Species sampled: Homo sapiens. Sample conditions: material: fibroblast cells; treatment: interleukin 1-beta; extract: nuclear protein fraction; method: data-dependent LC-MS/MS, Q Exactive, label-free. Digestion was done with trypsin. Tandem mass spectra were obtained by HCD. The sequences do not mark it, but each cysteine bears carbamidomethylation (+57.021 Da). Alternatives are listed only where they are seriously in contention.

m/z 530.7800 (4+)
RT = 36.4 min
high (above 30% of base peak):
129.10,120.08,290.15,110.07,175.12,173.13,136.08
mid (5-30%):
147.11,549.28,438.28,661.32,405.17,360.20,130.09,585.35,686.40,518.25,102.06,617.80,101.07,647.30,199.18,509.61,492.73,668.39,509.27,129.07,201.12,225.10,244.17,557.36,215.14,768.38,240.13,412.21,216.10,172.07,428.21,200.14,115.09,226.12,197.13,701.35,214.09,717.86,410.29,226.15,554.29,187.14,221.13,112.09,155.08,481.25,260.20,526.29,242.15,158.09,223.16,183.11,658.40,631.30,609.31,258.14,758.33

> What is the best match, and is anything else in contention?
1. RLPAFTLSHLESHRDGQR | fairly high

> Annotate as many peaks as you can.
y1 = 175.12 | y3 = 360.20 | y6 = 768.38 | y7^2 = 428.21 | y8^2 = 492.73 | y9^2 = 549.28 | y10^2 = 617.80 | y10^3 = 412.21 | y11^2 = 661.32 | y12^2 = 717.86 | b4 = 438.28 | b5 = 585.35 | b6 = 686.40 | y1-17 = 158.09 | b6-18 = 668.39 | a4 = 410.29 | a5 = 557.36 | a6 = 658.40 | immonium Q = 101.07 | immonium E = 102.06 | immonium H = 110.07 | immonium R-17 = 112.09 | immonium F = 120.08

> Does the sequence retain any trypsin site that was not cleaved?
2, namely after R1 and R14.

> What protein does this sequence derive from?
BOS complex subunit NCLN (NCLN, Q969V3), residues 379 to 396.

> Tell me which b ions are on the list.
b4, b5 and b6.